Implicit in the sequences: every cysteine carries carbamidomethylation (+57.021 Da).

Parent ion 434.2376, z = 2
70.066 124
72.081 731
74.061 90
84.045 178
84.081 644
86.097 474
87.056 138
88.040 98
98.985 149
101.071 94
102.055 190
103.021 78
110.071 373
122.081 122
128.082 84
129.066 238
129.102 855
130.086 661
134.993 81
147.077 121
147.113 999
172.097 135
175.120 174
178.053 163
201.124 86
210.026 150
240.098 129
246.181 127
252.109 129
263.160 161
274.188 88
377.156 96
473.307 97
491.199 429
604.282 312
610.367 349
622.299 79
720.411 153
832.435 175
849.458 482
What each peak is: 147.11 -> y1, 246.18 -> y2, 473.31 -> y4, 610.37 -> y5, 622.30 -> b5, 129.10 -> y1-H2O, 130.09 -> y1-NH3, 240.10 -> b2-H2O, 377.16 -> b3-H2O, 491.20 -> b4-H2O, 604.28 -> b5-H2O, 102.06 -> a1, 252.11 -> int(HN), 72.08 -> V immonium, 84.05 -> E-H2O immonium, 84.08 -> K-NH3 immonium, 86.10 -> L/I immonium, 87.06 -> N immonium, 101.07 -> Q immonium, 110.07 -> H immonium
Sequences that fit:
#1 EQHNLVK: high
Formula: C37H62N12O12 | Matched intensity: 71% | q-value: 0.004 | Organism: Saccharomyces cerevisiae | Neutral mass: 866.461 Da | Residues whose order the peaks leave open: E1-Q2, N4-L5

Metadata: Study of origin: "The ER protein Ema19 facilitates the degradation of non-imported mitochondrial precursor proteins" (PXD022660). Species listed for the study: Chlamydomonas reinhardtii and Saccharomyces cerevisiae. Proteolysis: trypsin. The instrument was Q Exactive HF. The peak lists were processed by MaxQuant, which moves fragments of known charge to their 1+ m/z.